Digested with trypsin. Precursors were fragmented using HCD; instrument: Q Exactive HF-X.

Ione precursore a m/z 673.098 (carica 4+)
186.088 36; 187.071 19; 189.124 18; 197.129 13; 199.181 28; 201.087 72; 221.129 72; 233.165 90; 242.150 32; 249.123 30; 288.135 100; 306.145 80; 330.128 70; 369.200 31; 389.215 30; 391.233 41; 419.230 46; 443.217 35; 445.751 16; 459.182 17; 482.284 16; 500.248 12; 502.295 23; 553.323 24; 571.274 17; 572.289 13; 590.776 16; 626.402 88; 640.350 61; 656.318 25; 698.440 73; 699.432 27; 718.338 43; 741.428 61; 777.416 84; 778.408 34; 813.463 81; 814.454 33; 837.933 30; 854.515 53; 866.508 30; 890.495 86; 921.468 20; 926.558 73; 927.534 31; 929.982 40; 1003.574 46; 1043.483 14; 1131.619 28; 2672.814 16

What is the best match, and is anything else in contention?
AEELQFIGQNEDALQILHSAIGHR 0.99

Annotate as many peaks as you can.
y3 (369.200), y4 (482.284), y5 (553.323), y6 (640.350), y7 (777.416), y7²⁺ (389.215), y8 (890.495), y8²⁺ (445.751), y9 (1003.574), y9²⁺ (502.295), y10 (1131.619), y17²⁺ (929.982), b2 (201.087), b3 (330.128), b4 (443.217), b5 (571.274), b6 (718.338), y17-NH3²⁺ (921.468), int. AIG (242.150)

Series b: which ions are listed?
b2, b3, b4, b5 and b6.

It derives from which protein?
Eukaryotic translation initiation factor 3 subunit A (PF3D7_1212700, Q8I5S6), residues 14 to 37.